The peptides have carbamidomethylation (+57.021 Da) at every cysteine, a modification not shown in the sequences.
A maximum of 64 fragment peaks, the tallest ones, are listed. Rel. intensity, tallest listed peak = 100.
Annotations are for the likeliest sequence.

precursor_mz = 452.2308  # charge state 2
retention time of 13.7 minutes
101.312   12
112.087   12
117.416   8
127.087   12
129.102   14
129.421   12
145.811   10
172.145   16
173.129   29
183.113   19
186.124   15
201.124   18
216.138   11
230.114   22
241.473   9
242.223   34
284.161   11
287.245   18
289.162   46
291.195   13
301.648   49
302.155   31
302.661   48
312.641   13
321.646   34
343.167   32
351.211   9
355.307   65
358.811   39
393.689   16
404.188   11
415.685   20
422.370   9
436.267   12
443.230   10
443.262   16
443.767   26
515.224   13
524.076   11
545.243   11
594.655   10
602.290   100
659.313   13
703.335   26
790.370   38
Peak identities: {"y2 +NR": 289.16, "y3 +D": 404.19, "y5 +PT": 602.29, "y5^2": 301.65, "y6 +T": 703.34, "y7 +S": 790.37, "b2 +IS": 201.12, "y6-H2O^2": 343.17, "b2-H2O": 183.11, "b3-H2O": 284.16, "a2": 173.13, "prec-H2O^2": 443.23, "immonium R-NH3": 112.09}
Top candidate: ISTPTDNR [99%]
Modified residues: none; Chemical formula: C36H62N12O15; Precursor error: +1.4 ppm; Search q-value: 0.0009; Protein match: Probable conserved lipoprotein LppZ (lppZ, I6Y293); Location: 143-150; Precursor neutral mass: 902.447 Da; Termini: one end was not made by the enzyme; Residues whose order the peaks leave open: P4-T5, N7-R8

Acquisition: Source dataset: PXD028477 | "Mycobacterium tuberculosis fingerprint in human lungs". The study's record names Homo sapiens and Mycobacterium tuberculosis H37Rv. The sample: material: exhaled breath condensate; extract: total protein, trypsin digest. Proteolysis was carried out with trypsin. Source instrument: Q Exactive HF-X.